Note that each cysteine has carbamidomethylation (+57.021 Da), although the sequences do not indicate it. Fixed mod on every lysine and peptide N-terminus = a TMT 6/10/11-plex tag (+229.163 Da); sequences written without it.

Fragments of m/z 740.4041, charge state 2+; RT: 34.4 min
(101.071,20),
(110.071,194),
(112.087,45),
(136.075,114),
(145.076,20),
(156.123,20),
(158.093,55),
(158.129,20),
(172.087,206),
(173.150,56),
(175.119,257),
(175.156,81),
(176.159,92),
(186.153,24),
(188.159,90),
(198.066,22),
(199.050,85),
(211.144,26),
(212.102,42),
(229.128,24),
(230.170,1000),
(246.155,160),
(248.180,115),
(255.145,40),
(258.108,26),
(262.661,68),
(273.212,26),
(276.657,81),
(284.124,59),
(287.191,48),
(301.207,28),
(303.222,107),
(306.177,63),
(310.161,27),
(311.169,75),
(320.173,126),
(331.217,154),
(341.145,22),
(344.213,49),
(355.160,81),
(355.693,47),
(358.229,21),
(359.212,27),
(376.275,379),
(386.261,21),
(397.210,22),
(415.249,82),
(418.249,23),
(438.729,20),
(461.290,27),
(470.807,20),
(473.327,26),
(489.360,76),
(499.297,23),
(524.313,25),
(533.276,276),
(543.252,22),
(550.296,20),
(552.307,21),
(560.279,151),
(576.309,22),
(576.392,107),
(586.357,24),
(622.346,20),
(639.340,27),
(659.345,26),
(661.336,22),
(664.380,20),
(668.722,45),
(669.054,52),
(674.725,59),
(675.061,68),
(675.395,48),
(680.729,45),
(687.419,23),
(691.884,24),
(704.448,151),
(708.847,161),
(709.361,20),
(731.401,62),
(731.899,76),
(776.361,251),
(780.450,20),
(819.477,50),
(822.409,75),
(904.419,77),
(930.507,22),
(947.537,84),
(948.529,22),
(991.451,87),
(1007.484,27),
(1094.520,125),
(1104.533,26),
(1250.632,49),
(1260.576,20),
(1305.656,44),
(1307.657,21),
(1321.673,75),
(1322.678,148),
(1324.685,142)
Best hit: TSDQDQSLK
Confidence: almost certain, 99%
Mods: only the fixed ones
Calculated mass: 1478.7982 Da
Intensity explained: 41%
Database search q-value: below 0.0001
Residues whose order the peaks leave open: none
Fragment annotation: 101.071 = immonium Q; 230.170 = cleaved tag; 303.222 = a1; 331.217 = b1; 344.213 = y4-NH3 2+; 376.275 = y1; 418.249 = b2; 489.360 = y2; 533.276 = b3; 576.392 = y3; 661.336 = b4; 687.419 = y4-NH3; 704.448 = y4; 731.401 = precursor-H2O 2+; 731.899 = precursor-NH3 2+; 776.361 = b5; 819.477 = y5; 904.419 = b6; 930.507 = y6-NH3; 947.537 = y6; 991.451 = b7; 1104.533 = b8

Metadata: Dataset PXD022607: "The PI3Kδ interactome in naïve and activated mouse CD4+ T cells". Sample species: Mus musculus. Protein cleavage by trypsin. For these measurements the instrument was Q Exactive Plus and fragmentation was done by HCD.